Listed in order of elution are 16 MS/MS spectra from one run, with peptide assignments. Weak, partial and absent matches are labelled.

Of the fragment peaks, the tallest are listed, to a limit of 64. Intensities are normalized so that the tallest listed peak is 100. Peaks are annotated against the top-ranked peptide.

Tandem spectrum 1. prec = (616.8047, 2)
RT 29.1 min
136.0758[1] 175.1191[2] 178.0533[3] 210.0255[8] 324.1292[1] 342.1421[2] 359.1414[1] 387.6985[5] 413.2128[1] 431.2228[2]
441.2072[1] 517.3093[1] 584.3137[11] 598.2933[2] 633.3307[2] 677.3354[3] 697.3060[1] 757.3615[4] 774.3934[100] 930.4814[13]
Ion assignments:
175.1191	y1
517.3093	y5
677.3354	y6
774.3934	y7
387.6985	y7^2
930.4814	y9
757.3615	y7-17
342.1421	b5-18
441.2072	b6-18
Matches: {"AGSSGVPC[Carbamidomethyl]TVAAR": "probable"}
Modifications: carbamidomethylation on C8
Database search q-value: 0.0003
Observed mass: 1231.595 Da

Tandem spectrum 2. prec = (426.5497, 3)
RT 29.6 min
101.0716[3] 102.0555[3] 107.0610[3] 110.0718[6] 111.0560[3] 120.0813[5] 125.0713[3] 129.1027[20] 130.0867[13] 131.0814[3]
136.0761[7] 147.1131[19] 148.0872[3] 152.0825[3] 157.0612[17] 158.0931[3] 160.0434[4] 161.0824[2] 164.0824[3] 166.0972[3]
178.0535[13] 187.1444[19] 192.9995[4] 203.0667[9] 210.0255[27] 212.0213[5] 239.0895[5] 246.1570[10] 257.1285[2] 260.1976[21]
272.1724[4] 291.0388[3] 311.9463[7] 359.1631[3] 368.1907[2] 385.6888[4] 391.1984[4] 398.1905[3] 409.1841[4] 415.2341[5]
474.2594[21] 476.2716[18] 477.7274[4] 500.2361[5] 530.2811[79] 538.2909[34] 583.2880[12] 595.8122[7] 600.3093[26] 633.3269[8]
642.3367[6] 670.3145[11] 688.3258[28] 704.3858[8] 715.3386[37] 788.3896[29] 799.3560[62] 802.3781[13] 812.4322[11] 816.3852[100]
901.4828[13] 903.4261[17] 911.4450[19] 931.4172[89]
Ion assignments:
147.1131	y1
260.1976	y2
476.2716	y4
704.3858	y6
474.2594	y8^2
538.2909	y9^2
595.8122	y10^2
203.0667	b2
802.3781	b7
129.1027	y1-18
130.0867	y1-17
670.3145	b6-17
101.0716	imm Q
102.0555	imm E
Matches: {"SDQSRLDSELK": "secure"}
Modifications: none
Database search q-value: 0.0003
Observed mass: 1276.627 Da

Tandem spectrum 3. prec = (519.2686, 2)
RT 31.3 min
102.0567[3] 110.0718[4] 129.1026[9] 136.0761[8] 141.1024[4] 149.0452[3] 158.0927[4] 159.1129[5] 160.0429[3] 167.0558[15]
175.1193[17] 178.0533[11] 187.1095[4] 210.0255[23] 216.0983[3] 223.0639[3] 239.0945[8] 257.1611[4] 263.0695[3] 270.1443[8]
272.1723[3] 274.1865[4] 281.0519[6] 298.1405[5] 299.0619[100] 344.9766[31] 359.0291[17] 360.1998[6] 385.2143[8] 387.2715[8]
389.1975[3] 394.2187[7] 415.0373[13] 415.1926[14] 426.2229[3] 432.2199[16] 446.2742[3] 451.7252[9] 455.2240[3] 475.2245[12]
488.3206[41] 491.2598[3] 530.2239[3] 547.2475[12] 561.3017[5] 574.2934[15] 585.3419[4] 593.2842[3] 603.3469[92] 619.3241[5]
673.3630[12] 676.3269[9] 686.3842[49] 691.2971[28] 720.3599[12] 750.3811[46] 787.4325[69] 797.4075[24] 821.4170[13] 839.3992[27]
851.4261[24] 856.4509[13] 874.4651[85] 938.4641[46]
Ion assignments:
175.1193	y1
274.1865	y2
387.2715	y3
488.3206	y4
603.3469	y5
750.3811	y6
851.4261	y7
426.2229	y7^2
938.4641	y8
187.1095	b2
158.0927	y1-17
257.1611	y2-17
585.3419	y5-18
686.3842	y6-64
787.4325	y7-64
394.2187	y7-64^2
874.4651	y8-64
270.1443	b3-18
159.1129	a2
Matches: {"VSTM[Oxidation]DTLVR": "secure"}
Modifications: oxidation on M4
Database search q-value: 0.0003
Observed mass: 1036.523 Da

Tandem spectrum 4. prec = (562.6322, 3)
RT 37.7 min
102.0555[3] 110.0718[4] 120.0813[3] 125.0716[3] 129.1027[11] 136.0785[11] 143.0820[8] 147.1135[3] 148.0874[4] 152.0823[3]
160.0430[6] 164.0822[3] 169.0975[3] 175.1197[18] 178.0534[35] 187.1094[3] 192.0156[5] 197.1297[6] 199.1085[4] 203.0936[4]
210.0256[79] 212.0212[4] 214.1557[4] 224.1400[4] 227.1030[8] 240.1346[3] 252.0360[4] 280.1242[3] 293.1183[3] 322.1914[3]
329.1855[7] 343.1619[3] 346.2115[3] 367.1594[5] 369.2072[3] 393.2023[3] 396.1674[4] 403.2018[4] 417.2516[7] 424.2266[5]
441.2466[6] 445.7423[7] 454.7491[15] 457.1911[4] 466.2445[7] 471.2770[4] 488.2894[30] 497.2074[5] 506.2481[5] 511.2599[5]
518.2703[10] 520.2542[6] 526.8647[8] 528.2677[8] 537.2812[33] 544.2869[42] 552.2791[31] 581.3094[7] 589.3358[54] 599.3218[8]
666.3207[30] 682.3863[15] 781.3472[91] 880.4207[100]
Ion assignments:
147.1135	y1
346.2115	y3
417.2516	y4
488.2894	y5
589.3358	y6
544.2869	y12^2
143.0820	b2
343.1619	b4
599.3218	b6
129.1027	y1-18
329.1855	y3-17
125.0716	b2-18
581.3094	b6-18
102.0555	imm E
Matches: {"AAEAQKAAEGAVTAAQAK": "probable"}
Modifications: none
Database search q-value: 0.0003
Observed mass: 1684.875 Da

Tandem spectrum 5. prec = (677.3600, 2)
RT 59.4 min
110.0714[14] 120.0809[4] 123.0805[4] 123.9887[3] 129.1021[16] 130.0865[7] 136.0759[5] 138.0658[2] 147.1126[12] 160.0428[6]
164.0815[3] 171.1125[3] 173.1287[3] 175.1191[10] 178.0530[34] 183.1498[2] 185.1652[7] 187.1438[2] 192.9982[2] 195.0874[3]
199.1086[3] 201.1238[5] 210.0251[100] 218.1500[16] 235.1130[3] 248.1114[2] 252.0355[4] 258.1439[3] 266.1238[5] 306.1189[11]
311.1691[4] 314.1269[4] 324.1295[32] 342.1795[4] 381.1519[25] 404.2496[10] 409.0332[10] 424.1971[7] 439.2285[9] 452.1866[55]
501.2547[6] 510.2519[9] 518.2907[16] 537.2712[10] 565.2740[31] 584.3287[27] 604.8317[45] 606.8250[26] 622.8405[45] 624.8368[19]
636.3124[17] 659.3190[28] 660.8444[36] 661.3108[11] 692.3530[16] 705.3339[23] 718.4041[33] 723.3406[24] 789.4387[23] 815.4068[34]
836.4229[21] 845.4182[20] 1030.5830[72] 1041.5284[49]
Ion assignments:
147.1126	y1
218.1500	y2
404.2496	y4
518.2907	y5
718.4041	y7
789.4387	y8
1030.5830	y11
584.3287	y12^2
324.1295	b3
381.1519	b4
452.1866	b5
565.2740	b6
636.3124	b7
723.3406	b8
836.4229	b9
129.1021	y1-18
130.0865	y1-17
201.1238	y2-17
306.1189	b3-18
705.3339	b8-18
510.2519	b11-18^2
171.1125	int VA
195.0874	int HG
258.1439	int SVA
266.1238	int AHG
110.0714	imm H
Matches: {"DAHGALASLNSVAK": "secure"}
Modifications: none
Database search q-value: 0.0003
Observed mass: 1352.705 Da

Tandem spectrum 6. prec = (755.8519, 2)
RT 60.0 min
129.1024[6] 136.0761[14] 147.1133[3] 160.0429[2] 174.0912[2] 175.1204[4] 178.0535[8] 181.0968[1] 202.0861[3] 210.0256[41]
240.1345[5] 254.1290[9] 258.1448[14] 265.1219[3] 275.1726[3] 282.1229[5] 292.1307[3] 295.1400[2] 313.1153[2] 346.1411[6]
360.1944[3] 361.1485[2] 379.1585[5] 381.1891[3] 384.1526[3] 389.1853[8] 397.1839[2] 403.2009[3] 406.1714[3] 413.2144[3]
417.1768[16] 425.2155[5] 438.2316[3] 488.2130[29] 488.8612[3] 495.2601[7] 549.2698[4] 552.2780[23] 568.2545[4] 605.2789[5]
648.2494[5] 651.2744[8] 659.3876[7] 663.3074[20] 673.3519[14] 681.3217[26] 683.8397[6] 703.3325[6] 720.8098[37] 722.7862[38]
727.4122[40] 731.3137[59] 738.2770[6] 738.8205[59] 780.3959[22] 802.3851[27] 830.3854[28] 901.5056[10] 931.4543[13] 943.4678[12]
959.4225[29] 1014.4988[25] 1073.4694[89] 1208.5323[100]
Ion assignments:
147.1133	y1
275.1726	y2
438.2316	y3
495.2601	y4
552.2780	y5
605.2789	b4
959.4225	b7
1073.4694	b9
129.1024	y1-18
258.1448	y2-17
681.3217	y11-18^2
406.1714	int GGYQ
136.0761	imm Y
Matches: {"MWRMEQPGGYQK": "probable"}
Modifications: none
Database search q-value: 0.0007
Observed mass: 1509.689 Da

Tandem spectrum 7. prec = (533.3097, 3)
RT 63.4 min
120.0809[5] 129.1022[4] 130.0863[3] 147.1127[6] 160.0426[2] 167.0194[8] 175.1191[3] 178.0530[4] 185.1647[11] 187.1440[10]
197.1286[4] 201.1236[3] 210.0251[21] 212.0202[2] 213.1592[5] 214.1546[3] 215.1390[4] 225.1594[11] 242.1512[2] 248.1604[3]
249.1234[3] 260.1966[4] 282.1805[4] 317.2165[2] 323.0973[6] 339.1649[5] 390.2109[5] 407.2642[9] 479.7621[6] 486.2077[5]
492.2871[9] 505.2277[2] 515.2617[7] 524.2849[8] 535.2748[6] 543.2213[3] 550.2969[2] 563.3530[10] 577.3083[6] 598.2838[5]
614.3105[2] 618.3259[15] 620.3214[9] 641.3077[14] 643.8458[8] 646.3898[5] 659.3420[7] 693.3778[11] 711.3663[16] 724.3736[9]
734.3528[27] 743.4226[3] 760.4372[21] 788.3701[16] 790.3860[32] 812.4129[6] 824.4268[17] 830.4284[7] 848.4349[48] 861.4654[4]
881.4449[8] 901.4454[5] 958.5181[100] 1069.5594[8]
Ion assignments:
147.1127	y1
248.1604	y2
861.4654	y7
958.5181	y8
479.7621	y8^2
643.8458	y11^2
693.3778	y12^2
213.1592	b2
129.1022	y1-18
130.0863	y1-17
1069.5594	y9-17
535.2748	y9-17^2
185.1647	a2
598.2838	int PKDQE
711.3663	int PKDQEL
Matches: {"LVVSLQPKDQELTK": "probable"}
Modifications: none
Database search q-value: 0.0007
Observed mass: 1596.907 Da

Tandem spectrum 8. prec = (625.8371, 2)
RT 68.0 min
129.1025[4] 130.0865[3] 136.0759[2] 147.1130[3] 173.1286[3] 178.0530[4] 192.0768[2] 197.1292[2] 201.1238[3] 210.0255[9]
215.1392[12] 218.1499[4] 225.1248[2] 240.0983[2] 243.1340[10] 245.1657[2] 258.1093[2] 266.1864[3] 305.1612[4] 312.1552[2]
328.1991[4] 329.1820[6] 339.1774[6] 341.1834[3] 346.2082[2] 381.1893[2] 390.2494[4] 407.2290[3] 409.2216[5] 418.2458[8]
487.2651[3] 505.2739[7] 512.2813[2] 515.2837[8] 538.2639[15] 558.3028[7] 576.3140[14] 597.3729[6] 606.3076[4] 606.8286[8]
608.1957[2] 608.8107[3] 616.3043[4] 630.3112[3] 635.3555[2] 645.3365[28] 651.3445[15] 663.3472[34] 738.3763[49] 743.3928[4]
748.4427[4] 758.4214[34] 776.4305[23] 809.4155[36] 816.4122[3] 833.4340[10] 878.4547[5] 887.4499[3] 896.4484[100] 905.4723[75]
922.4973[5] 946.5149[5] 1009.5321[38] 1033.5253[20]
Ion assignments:
147.1130	y1
218.1499	y2
346.2082	y3
758.4214	y7
240.0983	b2
905.4723	b8
1033.5253	b9
129.1025	y1-18
130.0865	y1-17
201.1238	y2-17
328.1991	y3-18
329.1820	y3-17
887.4499	b8-18
Matches: {"[Gln->pyro-Glu]-QQRPARGQQAK": "outside chance"}
Observed mass: 1249.660 Da

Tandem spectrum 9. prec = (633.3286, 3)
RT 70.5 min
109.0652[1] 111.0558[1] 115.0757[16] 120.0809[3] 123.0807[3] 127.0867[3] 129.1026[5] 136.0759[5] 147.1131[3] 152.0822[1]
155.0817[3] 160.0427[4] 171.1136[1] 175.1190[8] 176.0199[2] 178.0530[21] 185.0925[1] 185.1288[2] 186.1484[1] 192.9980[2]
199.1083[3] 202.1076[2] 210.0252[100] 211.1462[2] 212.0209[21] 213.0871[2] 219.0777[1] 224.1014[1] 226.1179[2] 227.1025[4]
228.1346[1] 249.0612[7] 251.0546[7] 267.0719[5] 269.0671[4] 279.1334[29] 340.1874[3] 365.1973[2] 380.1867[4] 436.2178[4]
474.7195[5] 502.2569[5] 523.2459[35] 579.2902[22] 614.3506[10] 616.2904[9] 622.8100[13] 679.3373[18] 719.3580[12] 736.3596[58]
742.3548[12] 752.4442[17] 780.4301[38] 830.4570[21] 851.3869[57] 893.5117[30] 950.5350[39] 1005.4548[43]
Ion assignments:
175.1190	y1
436.2178	y4
523.2459	y5
679.3373	y7
736.3596	y8
851.3869	y9
474.7195	y10^2
1005.4548	y11
780.4301	b8
893.5117	b9
950.5350	b10
752.4442	a8
127.0867	int GP-28
155.0817	int GP
171.1136	int GL
185.0925	int PD-28
213.0871	int PD
Matches: {"GDGLRAPLLGPDGGVSSSSR": "probable"}
Modifications: none
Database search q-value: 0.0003
Observed mass: 1896.964 Da

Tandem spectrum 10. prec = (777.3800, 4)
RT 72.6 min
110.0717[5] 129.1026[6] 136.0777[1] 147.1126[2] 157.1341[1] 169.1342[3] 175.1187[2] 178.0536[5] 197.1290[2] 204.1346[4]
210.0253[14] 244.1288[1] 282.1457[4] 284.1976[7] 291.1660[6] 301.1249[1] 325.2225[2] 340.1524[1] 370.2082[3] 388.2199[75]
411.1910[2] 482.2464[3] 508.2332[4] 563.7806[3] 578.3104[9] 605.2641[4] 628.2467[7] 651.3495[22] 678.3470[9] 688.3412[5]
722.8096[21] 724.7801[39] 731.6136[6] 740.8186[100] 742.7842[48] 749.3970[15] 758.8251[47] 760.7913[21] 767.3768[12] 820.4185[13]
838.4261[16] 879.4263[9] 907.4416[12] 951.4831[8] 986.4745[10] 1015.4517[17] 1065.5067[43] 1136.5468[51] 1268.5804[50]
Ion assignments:
147.1126	y1
204.1346	y2
291.1660	y3
388.2199	y4
1015.4517	y9
508.2332	y9^2
282.1457	b3
838.4261	b8
651.3495	b12^2
129.1026	y1-18
370.2082	y4-18
820.4185	b8-18
244.1288	int TAA
325.2225	int PVK
110.0717	imm H
136.0777	imm Y
Matches: {"[Acetyl]-AAPVKAEEVQVHYAGTAAQQHNNFDPSGK": "probable"}
Modifications: acetylation on the N-terminus
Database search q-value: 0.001
Observed mass: 3105.491 Da

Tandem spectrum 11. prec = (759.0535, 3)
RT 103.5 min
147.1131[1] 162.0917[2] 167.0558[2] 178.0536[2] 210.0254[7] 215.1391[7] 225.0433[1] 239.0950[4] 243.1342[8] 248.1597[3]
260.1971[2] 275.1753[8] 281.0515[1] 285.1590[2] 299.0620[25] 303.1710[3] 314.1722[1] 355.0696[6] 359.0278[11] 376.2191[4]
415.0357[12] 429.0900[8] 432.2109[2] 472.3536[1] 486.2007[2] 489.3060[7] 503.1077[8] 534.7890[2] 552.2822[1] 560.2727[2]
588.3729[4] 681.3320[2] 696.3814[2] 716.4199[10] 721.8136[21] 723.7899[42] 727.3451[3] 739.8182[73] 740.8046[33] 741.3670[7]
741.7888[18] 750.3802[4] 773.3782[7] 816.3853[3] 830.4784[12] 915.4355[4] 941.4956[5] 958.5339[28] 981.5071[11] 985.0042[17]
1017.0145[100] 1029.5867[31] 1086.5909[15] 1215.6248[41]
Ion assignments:
147.1131	y1
260.1971	y2
472.3536	y4
716.4199	y6
958.5339	y8
1029.5867	y9
981.5071	y17^2
1017.0145	y18^2
243.1342	b2
314.1722	b3
773.3782	b7
215.1391	a2
Matches: {"LEASSREPM[Oxidation]TQAEIEDLVLK": "probable"}
Modifications: oxidation on M9
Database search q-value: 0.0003
Observed mass: 2274.139 Da

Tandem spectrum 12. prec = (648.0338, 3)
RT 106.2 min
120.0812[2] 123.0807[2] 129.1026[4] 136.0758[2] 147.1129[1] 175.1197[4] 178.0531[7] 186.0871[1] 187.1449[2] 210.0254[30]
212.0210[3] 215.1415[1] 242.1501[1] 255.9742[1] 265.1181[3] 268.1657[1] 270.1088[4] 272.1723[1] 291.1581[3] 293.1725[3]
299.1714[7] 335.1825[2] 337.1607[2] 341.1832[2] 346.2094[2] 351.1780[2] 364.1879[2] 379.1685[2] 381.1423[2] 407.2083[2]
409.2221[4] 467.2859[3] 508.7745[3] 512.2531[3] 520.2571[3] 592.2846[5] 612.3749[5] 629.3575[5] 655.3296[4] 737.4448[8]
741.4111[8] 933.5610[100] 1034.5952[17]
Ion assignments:
175.1197	y1
737.4448	y7
933.5610	y9
467.2859	y9^2
186.0871	b2
299.1714	b3
242.1501	int LQ
268.1657	int PVA
270.1088	int PGD
Matches: {"QGLLQPGDVTPVALHGALR": "probable"}
Modifications: none
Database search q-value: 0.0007
Observed mass: 1941.080 Da

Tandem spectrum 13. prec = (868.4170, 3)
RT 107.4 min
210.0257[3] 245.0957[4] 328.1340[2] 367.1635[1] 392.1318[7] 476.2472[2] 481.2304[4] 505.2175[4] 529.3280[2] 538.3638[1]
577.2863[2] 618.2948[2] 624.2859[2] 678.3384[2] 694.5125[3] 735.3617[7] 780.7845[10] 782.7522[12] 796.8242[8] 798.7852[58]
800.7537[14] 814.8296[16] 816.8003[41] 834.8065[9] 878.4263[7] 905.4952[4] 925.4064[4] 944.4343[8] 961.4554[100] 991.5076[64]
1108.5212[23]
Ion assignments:
476.2472	y4
577.2863	y5
735.3617	y7
961.4554	y9
481.2304	y9^2
1108.5212	y10
678.3384	b6
878.4263	b8
991.5076	b9
618.2948	b11^2
944.4343	y9-17
245.0957	int PM[Oxidation]
392.1318	int PM[Oxidation]M[Oxidation]
Matches: {"KYELGSAELPM[Oxidation]M[Oxidation]LFPEGTTTNNK": "probable"}
Modifications: oxidation on M11 and oxidation on M12
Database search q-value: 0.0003
Observed mass: 2602.229 Da

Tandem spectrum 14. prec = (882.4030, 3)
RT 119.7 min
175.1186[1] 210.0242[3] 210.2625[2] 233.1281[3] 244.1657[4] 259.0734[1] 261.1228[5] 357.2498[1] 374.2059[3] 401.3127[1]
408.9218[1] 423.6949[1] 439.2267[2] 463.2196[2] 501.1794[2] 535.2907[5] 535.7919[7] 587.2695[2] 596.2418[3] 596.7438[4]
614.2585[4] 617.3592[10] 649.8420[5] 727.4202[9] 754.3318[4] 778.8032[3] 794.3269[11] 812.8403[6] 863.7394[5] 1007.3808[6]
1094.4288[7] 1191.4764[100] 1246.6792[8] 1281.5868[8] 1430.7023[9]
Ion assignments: no ion series assigned
Matches: no peptide assigned
Observed mass: 2644.187 Da

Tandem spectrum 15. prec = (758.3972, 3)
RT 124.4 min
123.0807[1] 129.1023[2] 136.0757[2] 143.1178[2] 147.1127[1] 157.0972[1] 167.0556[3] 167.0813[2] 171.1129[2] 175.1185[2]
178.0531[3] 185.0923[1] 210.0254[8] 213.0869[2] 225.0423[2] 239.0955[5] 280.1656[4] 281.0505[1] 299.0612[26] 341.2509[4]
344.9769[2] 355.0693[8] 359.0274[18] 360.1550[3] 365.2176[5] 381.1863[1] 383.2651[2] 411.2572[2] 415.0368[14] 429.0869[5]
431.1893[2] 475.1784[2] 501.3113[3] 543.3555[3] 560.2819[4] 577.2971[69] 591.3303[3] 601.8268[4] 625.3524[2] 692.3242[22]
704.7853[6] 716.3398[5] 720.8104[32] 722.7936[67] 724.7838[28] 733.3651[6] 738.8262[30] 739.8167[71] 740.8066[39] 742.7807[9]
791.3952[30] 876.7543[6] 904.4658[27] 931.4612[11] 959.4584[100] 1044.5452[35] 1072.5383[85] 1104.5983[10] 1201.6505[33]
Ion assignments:
147.1127	y1
365.2176	y3
577.2971	y5
692.3242	y6
791.3952	y7
904.4658	y8
1104.5983	y10
1201.6505	y11
171.1129	b2
733.3651	b6
959.4584	b8
1072.5383	b9
129.1023	y1-18
716.3398	b6-17
143.1178	a2
931.4612	a8
1044.5452	a9
157.0972	int PS-28
167.0813	int PS-18
185.0923	int PS
213.0869	int DP
360.1550	int PDF
411.2572	int LPSL
431.1893	int PDFA
475.1784	int DPDF
625.3524	int PSLLVD
136.0757	imm Y
Matches: {"VAYERNPELPSLLVDPDFAK": "secure"}
Modifications: none
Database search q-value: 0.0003
Observed mass: 2272.170 Da

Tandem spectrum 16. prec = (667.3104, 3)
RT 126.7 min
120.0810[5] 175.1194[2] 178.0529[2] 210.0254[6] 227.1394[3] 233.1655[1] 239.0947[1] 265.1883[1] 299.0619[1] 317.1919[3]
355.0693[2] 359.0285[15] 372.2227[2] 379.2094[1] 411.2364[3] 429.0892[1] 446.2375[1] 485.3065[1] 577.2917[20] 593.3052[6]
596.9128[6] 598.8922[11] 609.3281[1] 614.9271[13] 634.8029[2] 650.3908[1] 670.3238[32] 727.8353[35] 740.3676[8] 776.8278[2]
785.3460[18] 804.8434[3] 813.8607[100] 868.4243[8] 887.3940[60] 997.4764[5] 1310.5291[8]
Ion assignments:
175.1194	y1
317.1919	y3
446.2375	y4
593.3052	y5
740.3676	y6
868.4243	y7
997.4764	y8
577.2917	y9^2
634.8029	y10^2
670.3238	y11^2
727.8353	y12^2
785.3460	y13^2
813.8607	y14^2
887.3940	y15^2
227.1394	b2
776.8278	y13-17^2
804.8434	y14-18^2
120.0810	imm F
Matches: {"[Acetyl]-ALFGDDADREQFFEAAR": "secure"}
Modifications: acetylation on the N-terminus
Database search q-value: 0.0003
Observed mass: 1998.909 Da

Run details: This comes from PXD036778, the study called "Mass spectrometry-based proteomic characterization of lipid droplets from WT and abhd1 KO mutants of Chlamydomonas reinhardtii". The sample analysed here came from Chlamydomonas reinhardtii. Lipid droplets were isolated from nitrogen-starved Chlamydomonas reinhardtii wild type and two abhd1 insertional knockout mutants. Label-free proteomics compares the LD protein composition between the mutants and wild type, with three replicates each. Conditions of this sample: material: isolated lipid droplets; treatment: nitrogen starvation; genotype: abhd1-1 knockout. Proteolytic enzyme: trypsin. MS used: Q Exactive HF.